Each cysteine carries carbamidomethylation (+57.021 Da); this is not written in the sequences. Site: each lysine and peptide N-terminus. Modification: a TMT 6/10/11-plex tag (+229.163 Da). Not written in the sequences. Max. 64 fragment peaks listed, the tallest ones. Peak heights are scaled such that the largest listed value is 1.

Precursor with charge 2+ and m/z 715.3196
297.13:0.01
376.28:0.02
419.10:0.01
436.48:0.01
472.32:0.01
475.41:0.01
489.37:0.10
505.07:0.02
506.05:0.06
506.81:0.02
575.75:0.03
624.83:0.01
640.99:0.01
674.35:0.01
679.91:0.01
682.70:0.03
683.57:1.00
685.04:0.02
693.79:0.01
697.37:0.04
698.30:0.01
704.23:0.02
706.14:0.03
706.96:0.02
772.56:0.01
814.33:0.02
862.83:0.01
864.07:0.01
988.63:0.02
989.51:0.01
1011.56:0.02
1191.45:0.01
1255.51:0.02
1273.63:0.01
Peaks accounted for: nothing assigned
Assignment: ELSM[+15.9949]CEMER
How sure: fairly confident
Other contenders: ELSMCEM[+15.9949]ER - doubtful
Molecular formula: C53[13C]4H97N14[15N]O21S3 | Monoisotopic mass: 1428.6250 Da | Share of listed intensity explained: 0% | Cleavages seen: 0 of 8 | Protein: Uveal autoantigen with coiled-coil domains and ankyrin repeats (UACA, Q9BZF9) | Position in protein: 594-602 | Taxon: Homo sapiens | Neutral mass: 1428.625 Da

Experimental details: The biological source of the sample is Homo sapiens. Enzyme used for proteolysis: trypsin. Spectra from Orbitrap Fusion, fragmentation method CID. Expect fragment mass errors of up to 0.5 m/z.